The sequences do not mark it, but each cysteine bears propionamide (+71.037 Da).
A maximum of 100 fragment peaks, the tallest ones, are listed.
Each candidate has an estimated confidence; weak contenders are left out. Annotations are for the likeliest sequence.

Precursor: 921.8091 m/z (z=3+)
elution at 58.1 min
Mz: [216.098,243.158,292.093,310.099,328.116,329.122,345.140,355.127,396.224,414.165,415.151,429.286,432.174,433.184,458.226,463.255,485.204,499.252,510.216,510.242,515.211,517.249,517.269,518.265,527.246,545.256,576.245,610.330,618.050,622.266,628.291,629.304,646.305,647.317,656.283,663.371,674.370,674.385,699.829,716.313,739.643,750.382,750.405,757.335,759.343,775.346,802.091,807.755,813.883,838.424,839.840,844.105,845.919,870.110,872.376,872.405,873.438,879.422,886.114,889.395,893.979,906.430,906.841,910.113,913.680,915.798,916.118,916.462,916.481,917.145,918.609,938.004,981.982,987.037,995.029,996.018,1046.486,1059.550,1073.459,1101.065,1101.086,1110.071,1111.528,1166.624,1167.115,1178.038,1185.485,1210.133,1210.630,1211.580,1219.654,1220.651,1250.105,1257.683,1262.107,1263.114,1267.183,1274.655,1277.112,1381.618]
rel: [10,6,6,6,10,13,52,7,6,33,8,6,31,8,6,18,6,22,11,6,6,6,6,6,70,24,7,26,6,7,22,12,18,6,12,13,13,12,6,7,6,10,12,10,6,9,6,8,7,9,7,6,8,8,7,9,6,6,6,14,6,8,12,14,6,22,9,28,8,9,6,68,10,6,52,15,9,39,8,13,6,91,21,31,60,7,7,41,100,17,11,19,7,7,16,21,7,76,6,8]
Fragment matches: y4 (463.255) | y6 (663.371) | y7 (750.405) | y12 (1219.654) | y12^2+ (610.330) | y13^2+ (674.370) | y18^2+ (938.004) | y19^2+ (995.029) | y20^2+ (1059.550) | y21^2+ (1110.071) | y22^2+ (1166.624) | y23^2+ (1210.133) | y24^2+ (1274.655) | b2 (216.098) | b3 (345.140) | b4 (432.174) | b5 (545.256) | b6 (646.305) | b7 (775.346) | b8 (889.395) | b10 (1073.459) | y21-H2O^2+ (1101.065) | b3-NH3 (328.116) | b4-H2O (414.165) | b4-NH3 (415.151) | b5-H2O (527.246) | b6-H2O (628.291) | b7-H2O (757.335) | b8-NH3 (872.376) | b11-NH3 (1185.485) | b24-NH3^2+ (1250.105) | parent-H2O^3+ (915.798) | parent-NH3^3+ (916.118) | int. QESL (458.226) | y22^2+ isotope (1167.115) | y23^2+ isotope (1210.630)
Suggested sequence: SQESLTENPSETLKPATSISSISQTK (prob. 0.99)
Formula: C115H195N31O47; Share of listed intensity explained: 64%; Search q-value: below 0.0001; Protein match: Neurobeachin (NBEA, Q8NFP9); Residues: 1714-1739; Order not fixed by the main ion series: S1-Q2, P9-S10, E11-L13, P15-I19, S21-I22, S23-K26

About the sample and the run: Sample origin: Homo sapiens. The sample: material: cerebral cortex; clinical group: Alzheimer disease; extract: sarkosyl-insoluble fraction. Protein cleavage by trypsin. The mass spectrometer used for acquisition was timsTOF Pro.